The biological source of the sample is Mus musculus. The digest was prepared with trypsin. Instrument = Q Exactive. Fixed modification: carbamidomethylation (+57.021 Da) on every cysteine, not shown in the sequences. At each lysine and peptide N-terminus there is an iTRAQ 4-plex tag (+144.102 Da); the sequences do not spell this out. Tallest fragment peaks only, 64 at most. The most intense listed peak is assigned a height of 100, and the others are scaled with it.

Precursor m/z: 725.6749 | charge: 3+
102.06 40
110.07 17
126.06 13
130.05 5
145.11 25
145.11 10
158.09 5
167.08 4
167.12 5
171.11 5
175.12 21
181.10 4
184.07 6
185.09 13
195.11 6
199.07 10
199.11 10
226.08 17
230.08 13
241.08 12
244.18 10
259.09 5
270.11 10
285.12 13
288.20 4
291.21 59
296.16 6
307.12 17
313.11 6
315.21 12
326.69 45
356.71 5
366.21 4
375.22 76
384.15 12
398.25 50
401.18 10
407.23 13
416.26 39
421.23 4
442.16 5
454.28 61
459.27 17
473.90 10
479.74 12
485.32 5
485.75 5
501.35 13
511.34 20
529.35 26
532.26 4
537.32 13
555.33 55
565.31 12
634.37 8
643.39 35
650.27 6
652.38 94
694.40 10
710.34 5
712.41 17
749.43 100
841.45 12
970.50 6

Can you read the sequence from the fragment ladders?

The precursor appears at m/z 725.6749 with charge 3+; its neutral mass is 2174.003 Da.

y series from the C-terminal end, starting value H2O + H+ (19.018):
y1 291.21: +272.19 = K(+144.10)
y2 454.28: +163.07 = Y
y3 555.33: +101.05 = T
y4 652.38: +97.05 = P
y5 749.43: +97.05 = P
The whole peptide (MH+) lies 1425.58 above the last y ion, matching a gap that this step does not resolve

For the b series, read from the N-terminus and start from a proton (1.007):
b1 244.18: +243.17 = V with the terminal +144.10
b2 315.21: +71.03 = A
b3 416.26: +101.05 = T
b4 529.35: +113.09 = L/I
b5 643.39: +114.04 = N

Across the two ladders, b 643.39 to the complement of y 749.43: 783.20 = a gap that this step does not resolve

These singly charged ions give only part of the sequence: VATLN[gap 783.20]PPTYK. Leu and Ile weigh the same, so both are written L.

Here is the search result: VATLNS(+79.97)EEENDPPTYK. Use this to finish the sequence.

S(+79.97)EEEND accounts for the 783.20 gap (calc. 783.196).
Total: 2174.002 Da calculated, 2174.003 Da from the precursor.

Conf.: 99%
Peak labels: y5 at 749.43, y4 at 652.38, y5^2+ at 375.22, y2 at 454.28, y1 at 291.21, y3 at 555.33, b3-18 at 398.25, y4^2+ at 326.69, immonium E at 102.06, b3 at 416.26, b5 at 643.39, b4 at 529.35, cleaved tag at 145.11, b4-18 at 511.34, b6-98 at 712.41, int ND at 230.08, a4 at 501.35, y3-18 at 537.32, b7-98 at 841.45, int EE-18 at 241.08, b2 at 315.21, b1 at 244.18, int PT at 199.11, y4-18 at 634.37, int PP at 195.11, int PPT at 296.16, b8-98 at 970.50, int EE at 259.09, int PT-28 at 171.11, int PP-28 at 167.12, y5-18^2+ at 366.21, int PT-18 at 181.10